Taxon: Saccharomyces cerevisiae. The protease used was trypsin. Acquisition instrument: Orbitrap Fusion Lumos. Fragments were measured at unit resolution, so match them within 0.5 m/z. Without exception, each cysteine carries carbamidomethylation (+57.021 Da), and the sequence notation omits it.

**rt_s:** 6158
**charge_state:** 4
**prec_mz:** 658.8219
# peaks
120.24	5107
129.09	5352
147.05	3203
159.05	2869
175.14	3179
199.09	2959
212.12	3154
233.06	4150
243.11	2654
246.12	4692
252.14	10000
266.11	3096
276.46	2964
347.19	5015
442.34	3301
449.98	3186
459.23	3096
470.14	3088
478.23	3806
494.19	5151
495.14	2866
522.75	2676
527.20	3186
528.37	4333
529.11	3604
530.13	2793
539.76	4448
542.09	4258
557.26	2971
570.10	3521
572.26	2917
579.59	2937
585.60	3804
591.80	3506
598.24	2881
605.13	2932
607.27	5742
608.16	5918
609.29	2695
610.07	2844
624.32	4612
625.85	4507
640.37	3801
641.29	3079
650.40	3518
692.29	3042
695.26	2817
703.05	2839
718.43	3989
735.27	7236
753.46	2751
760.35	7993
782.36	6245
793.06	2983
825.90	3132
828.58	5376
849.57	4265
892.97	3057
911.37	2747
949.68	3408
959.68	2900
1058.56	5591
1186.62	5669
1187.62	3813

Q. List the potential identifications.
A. KFTTEQLEAFNHQFESSNFTAR (0.99)

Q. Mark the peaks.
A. 120.24 -> F immonium | 175.14 -> y_1 | 246.12 -> y_2 | 347.19 -> y_3 | 478.23 -> b_4 | 494.19 -> y_4 | 529.11 -> y_13+++ | 598.24 -> b_10++ | 607.27 -> b_5 | 608.16 -> y_5 | 609.29 -> y_5 iso1 | 695.26 -> y_6 | 735.27 -> b_6 | 782.36 -> y_7 | 793.06 -> y_13++ | 828.58 -> y_14++ | 892.97 -> y_15++ | 911.37 -> y_8 | 949.68 -> y_16++ | 1058.56 -> y_9 | 1186.62 -> y_10 | 1187.62 -> y_10 iso1

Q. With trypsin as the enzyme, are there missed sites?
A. 1: after K1.